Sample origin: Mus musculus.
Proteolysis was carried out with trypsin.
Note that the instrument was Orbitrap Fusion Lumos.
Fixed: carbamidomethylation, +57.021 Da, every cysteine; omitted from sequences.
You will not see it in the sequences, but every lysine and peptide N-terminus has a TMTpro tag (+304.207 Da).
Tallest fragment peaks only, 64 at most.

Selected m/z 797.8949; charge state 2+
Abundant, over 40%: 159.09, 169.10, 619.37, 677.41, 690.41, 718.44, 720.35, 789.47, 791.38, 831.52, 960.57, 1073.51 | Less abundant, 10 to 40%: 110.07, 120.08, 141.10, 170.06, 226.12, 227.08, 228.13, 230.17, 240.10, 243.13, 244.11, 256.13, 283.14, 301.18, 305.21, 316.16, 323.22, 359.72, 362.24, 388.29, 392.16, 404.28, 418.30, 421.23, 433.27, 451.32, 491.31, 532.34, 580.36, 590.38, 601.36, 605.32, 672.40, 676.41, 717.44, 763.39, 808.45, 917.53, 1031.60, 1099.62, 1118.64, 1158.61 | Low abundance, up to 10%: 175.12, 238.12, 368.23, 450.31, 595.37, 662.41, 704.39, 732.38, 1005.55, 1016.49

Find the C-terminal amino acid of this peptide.
Phenylalanine, written F.

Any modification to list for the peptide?
No modification to report.

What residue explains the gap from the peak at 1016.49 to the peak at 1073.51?
Observed 57.02, residue mass 57.02, matched to glycine (G).

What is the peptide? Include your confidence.
GQDDAPAGGIWGF (99%)

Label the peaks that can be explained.
b_5 791.38, b_4 720.35, Imm-W 159.09, b_9 1073.51, cleaved tag 305.21, Imm-F 120.08, internal-GGI 228.13, internal-PAG 226.12, b_1 362.24, internal-PAGG 283.14, b_3 605.32, a_5 763.39, b_8 1016.49

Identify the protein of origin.
Protein PRRC1 (Prrc1, Q3UPH1), residues 202 to 214.

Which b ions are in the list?
b1, b3, b4, b5, b8 and b9.

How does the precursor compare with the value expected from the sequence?
The calculated value is m/z 797.8947, and the resulting error is +0.3 ppm.